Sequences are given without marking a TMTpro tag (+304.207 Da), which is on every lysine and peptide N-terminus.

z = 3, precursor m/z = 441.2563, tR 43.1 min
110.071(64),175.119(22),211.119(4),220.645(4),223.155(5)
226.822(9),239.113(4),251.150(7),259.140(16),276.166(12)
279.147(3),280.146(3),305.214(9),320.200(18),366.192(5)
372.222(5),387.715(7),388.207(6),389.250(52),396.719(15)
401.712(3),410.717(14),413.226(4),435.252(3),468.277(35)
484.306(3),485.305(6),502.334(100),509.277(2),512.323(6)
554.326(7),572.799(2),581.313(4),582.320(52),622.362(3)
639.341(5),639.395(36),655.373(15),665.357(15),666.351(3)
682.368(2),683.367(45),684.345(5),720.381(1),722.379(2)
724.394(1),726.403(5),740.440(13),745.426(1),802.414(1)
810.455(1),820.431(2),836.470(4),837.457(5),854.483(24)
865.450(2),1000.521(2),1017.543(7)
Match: YNTHLITR
Probability correct: 99%
Also possible: -
PTMs: only the fixed ones
Elemental formula: C53[13C]7H97N15[15N]2O16
Mass error: -0.3 ppm
Explained intensity: 84%
Cleavages seen: 7 of 7
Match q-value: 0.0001
From protein: UvrABC system protein A (uvrA, Q6MRC9)
Observed mass: 1320.747 Da
Interpreted peaks: immonium H (110.071) | y1 (175.119) | internal-TH-CO (211.119) | internal-HL-CO (223.155) | internal-TH (239.113) | internal-HL (251.150) | y2-NH3 (259.140) | y2 (276.166) | tag ion (305.214) | y5++ (320.200) | y3-NH3 (372.222) | y3 (389.250) | b4-H2O++ (401.712) | b4++ (410.717) | precursor-H2O+++ (435.252) | b1 (468.277) | y4-NH3 (485.305) | y4 (502.334) | a2 (554.326) | b2 (582.320) | y5-NH3 (622.362) | y5 (639.395) | a3 (655.373) | b3-H2O (665.357) | b3 (683.367) | y6 (740.440) | b4-H2O (802.414) | b4 (820.431) | y7-H2O (836.470) | y7-NH3 (837.457) | y7 (854.483)

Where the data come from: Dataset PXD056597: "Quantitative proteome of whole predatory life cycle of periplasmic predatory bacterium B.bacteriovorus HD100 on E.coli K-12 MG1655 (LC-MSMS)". Derived from Bdellovibrio bacteriovorus HD100. The study measures the proteome of the predatory bacterium Bdellovibrio bacteriovorus HD100 across its whole predatory life cycle on Escherichia coli K-12 MG1655 prey, sampling from 15 min to 7 h after mixing, plus attack-phase predator and prey-only controls. Each biological replicate (five in total) was TMTpro 18-plex labelled with a pooled reference, then fractionated at high pH before LC-MS/MS. Recorded for this sample: strain: HD100 and K-12 MG1655; material: cell pellet; genotype: wild type; medium: Ca/HEPES buffer. Peptides were produced with trypsin as the protease. Recorded on Orbitrap Fusion Lumos.